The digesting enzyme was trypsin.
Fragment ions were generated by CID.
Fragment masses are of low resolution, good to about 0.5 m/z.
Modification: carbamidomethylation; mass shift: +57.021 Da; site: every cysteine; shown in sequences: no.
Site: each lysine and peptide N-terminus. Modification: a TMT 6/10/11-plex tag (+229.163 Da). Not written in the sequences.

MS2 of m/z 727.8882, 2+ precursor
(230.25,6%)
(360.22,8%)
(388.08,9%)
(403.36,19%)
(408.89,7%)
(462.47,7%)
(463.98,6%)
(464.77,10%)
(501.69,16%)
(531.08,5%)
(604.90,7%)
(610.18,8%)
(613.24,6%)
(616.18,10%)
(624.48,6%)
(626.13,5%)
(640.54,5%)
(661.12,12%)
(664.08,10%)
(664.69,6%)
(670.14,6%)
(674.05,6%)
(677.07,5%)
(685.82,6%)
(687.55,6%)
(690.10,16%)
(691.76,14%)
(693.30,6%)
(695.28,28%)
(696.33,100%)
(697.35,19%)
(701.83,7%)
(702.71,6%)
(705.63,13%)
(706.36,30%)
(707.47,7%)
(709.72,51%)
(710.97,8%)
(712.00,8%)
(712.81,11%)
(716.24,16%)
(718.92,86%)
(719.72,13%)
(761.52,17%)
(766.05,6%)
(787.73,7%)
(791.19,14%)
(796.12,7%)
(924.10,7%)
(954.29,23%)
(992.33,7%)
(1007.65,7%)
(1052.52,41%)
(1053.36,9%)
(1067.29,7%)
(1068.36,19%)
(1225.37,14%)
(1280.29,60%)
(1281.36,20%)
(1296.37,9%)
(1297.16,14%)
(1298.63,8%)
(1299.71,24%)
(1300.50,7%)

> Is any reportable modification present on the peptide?
Modifications to report: none.

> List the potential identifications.
GTIYTSAEIDR
Chance of being right: 98%

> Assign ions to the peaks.
y(6) 690.10
y(7) 791.19
y(8) 954.29
y(9) 1067.29
b(2) 388.08
b(4) 664.08
b(8) 1052.52
b(10) 1280.29
a(2) 360.22
parent-H2O(2+) 718.92
b(8) M+1 1053.36
b(10) M+1 1281.36